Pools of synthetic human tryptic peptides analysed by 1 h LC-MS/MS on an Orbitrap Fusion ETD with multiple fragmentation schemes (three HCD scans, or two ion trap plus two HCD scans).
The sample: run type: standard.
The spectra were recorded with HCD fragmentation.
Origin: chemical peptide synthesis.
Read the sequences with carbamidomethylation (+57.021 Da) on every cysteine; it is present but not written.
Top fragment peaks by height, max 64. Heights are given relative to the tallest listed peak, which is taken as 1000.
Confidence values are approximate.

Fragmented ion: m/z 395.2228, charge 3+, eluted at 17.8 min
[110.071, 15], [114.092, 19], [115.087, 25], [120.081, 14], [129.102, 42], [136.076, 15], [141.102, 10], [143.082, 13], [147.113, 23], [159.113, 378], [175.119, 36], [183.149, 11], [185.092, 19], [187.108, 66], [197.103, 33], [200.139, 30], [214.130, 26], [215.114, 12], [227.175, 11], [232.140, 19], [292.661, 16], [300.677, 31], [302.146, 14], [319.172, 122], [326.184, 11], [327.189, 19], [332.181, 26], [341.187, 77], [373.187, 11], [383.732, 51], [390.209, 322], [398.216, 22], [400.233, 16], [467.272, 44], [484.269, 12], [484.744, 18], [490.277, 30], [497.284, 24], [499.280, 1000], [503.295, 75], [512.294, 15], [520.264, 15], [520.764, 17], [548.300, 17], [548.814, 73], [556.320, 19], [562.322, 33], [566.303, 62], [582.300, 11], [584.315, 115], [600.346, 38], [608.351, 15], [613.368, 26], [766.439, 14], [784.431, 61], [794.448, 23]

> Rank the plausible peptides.
1. SVGRPSPLASGR (near certain)

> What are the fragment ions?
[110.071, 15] unassigned, [114.092, 19] unassigned, [115.087, 25] unassigned, [120.081, 14] unassigned, [129.102, 42] unassigned, [136.076, 15] unassigned, [141.102, 10] unassigned, [143.082, 13] unassigned, [147.113, 23] unassigned, [159.113, 378] a2, [175.119, 36] y1, [183.149, 11] unassigned, [185.092, 19] PS internal, [187.108, 66] b2, [197.103, 33] unassigned, [200.139, 30] unassigned, [214.130, 26] y2-H2O, [215.114, 12] y2-NH3, [227.175, 11] unassigned, [232.140, 19] y2, [292.661, 16] b6^2+, [300.677, 31] y6^2+, [302.146, 14] y3-NH3, [319.172, 122] y3, [326.184, 11] unassigned, [327.189, 19] unassigned, [332.181, 26] b7-H2O^2+, [341.187, 77] b7^2+, [373.187, 11] y4-NH3, [383.732, 51] unassigned, [390.209, 322] y4, [398.216, 22] GRPS internal, [400.233, 16] b4, [467.272, 44] unassigned, [484.269, 12] unassigned, [484.744, 18] unassigned, [490.277, 30] y10-H2O^2+, [497.284, 24] b5, [499.280, 1000] y10^2+, [503.295, 75] y5, [512.294, 15] unassigned, [520.264, 15] unassigned, [520.764, 17] unassigned, [548.300, 17] unassigned, [548.814, 73] y11^2+, [556.320, 19] a6, [562.322, 33] unassigned, [566.303, 62] b6-H2O, [582.300, 11] unassigned, [584.315, 115] b6, [600.346, 38] y6, [608.351, 15] unassigned, [613.368, 26] unassigned, [766.439, 14] unassigned, [784.431, 61] y8, [794.448, 23] b8

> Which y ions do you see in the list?
y1, y2, y3, y4, y5, y6, y8, y10 and y11.